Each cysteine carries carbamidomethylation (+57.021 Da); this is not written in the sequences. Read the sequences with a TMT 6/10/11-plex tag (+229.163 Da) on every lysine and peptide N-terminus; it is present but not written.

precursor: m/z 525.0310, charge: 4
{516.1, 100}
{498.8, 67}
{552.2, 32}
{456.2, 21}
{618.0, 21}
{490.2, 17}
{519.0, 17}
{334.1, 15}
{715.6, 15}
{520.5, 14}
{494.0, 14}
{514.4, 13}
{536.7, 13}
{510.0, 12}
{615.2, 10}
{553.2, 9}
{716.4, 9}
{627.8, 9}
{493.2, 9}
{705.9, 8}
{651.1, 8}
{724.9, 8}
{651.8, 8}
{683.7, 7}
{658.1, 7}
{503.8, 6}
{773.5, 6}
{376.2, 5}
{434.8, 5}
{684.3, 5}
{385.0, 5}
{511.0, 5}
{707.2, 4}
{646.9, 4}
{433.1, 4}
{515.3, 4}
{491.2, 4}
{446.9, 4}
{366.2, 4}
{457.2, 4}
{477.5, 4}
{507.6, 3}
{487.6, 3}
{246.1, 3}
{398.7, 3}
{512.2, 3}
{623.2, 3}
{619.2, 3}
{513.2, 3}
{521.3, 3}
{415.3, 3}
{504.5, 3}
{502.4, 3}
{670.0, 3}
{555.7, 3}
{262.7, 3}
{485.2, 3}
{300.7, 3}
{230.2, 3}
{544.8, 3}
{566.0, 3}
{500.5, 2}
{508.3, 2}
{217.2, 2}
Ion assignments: 376.2 is y1 | 433.1 is y2 | 456.2 is b10+++ | 490.2 is y3 | 491.2 is y3 isotope | 494.0 is b11+++ | 516.1 is y12+++ | 520.5 is precursor-H2O++++ | 536.7 is b12+++ | 552.2 is b3 | 553.2 is b3 isotope | 615.2 is b9++ | 651.1 is y10++
Likeliest peptide: GQHPFGNFDHLQGGK
Conf.: near certain
Modifications: only the fixed ones
Chemical formula: C89[13C]8H143N25[15N]2O25
Calculated mass: 2096.0958 Da
Precursor mass error: -0.4 ppm
From protein: RNA-binding protein 12B-A (Rbm12b1, Q80YR9)
Location: 716-730
Species: Mus musculus
Neutral mass: 2096.095 Da
Residues whose order the peaks leave open: G1-H3, P4-F5, G6-D9

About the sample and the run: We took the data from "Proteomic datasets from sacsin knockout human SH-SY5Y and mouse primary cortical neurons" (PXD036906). Source species: Mus musculus. Proteins were subjected to digestion with trypsin. Ions fragmented via CID. Fragment tolerance: 0.5 m/z.